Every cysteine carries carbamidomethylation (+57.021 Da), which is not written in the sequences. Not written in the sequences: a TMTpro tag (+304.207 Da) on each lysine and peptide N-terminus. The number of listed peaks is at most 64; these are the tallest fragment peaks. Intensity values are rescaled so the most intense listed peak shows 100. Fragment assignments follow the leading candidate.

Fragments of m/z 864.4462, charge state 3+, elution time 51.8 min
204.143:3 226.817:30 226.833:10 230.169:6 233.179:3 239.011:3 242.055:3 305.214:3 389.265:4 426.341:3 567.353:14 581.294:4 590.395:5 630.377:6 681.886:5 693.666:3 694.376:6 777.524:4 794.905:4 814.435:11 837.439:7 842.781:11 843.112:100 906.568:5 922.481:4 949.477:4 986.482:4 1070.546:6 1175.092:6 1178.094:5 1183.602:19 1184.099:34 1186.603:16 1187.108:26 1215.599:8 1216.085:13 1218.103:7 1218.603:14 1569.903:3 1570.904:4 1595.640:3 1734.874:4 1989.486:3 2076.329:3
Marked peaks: 305.214 = whole tag | 389.265 = y4^2+ | 567.353 = y7^2+ | 581.294 = b2 | 590.395 = y2-NH3 | 630.377 = b3-CH4SO | 681.886 = y9^2+ | 694.376 = b3 | 777.524 = y4 | 794.905 = y11-NH3^2+ | 843.112 = prec-CH4SO^3+ | 906.568 = y5 | 922.481 = b5-CH4SO | 949.477 = y13^2+ | 986.482 = b5 | 1070.546 = y15^2+ | 1734.874 = y12
First choice: M[Oxidation]EIYENENDQVEAVKR (confident)
Modifications: oxidation on M1
Molecular formula: C98[13C]14H181N25[15N]4O38S
Calculated mass: 2590.3194 Da
Intensity explained: 41%
Bond coverage: 9 of 15
Observed mass: 2590.317 Da

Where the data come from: Proteins were cut into peptides with trypsin. The experiment used Orbitrap Fusion Lumos as its mass spectrometer.